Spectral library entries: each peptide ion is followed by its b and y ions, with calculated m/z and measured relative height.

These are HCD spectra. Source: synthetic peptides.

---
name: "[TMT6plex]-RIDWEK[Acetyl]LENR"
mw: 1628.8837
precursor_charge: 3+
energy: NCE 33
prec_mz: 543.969
ions:
  175.119: 7  # y1
  193.639: 2  # b1^2
  289.162: 20  # y2
  307.695: 100  # b3^2
  351.201: 2  # y5^2
  400.734: 2  # b4^2
  418.204: 5  # y3
  465.256: 8  # b5^2
  531.289: 10  # y4
  550.309: 16  # b6^2
  606.851: 9  # b7^2
  614.382: 2  # b3
  671.372: 19  # b8^2
  701.394: 9  # y5
  728.393: 4  # b9^2
  830.437: 3  # y6
  929.504: 3  # b5
  1016.516: 18  # y7

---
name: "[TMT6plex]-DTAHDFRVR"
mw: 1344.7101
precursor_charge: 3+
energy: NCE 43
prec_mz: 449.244
ions:
  175.119: 71  # y1
  215.648: 5  # y3^2
  274.187: 23  # y2
  289.182: 100  # y4^2
  327.674: 5  # b4^2
  345.197: 28  # b1
  385.188: 7  # b5^2
  415.225: 6  # y6^2
  430.288: 5  # y3
  446.245: 47  # b2
  450.744: 5  # y7^2
  501.267: 13  # y8^2
  517.282: 48  # b3
  577.357: 5  # y4
  654.341: 6  # b4
  692.384: 3  # y5
  769.368: 13  # b5

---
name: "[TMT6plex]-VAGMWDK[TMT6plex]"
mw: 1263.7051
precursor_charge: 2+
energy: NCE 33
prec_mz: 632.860
ions:
  329.239: 56  # b1
  376.276: 100  # y1
  400.276: 33  # b2
  457.297: 11  # b3
  491.303: 11  # y2
  588.338: 22  # b4
  677.382: 22  # y3
  865.444: 22  # y5
  889.444: 33  # b6
  936.481: 44  # y6

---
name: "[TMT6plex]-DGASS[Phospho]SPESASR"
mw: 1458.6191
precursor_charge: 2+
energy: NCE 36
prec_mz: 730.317
ions:
  175.119: 100  # y1
  262.151: 14  # y2
  333.188: 16  # y3
  345.197: 96  # b1
  402.219: 47  # b2
  420.220: 78  # y4
  473.256: 88  # b3
  560.288: 28  # b4
  646.315: 49  # y6
  733.348: 48  # y7

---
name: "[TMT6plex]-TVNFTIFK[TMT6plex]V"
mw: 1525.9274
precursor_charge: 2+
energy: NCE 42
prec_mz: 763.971
ions:
  331.218: 100  # b1
  430.286: 42  # b2
  475.344: 38  # y2
  544.329: 63  # b3
  622.413: 55  # y3
  691.398: 38  # b4
  705.431: 7  # b8^2
  735.497: 20  # y4
  792.445: 58  # b5
  836.544: 19  # y5
  905.529: 25  # b6
  983.613: 9  # y6
  1052.598: 15  # b7
  1097.656: 11  # y7
  1196.724: 5  # y8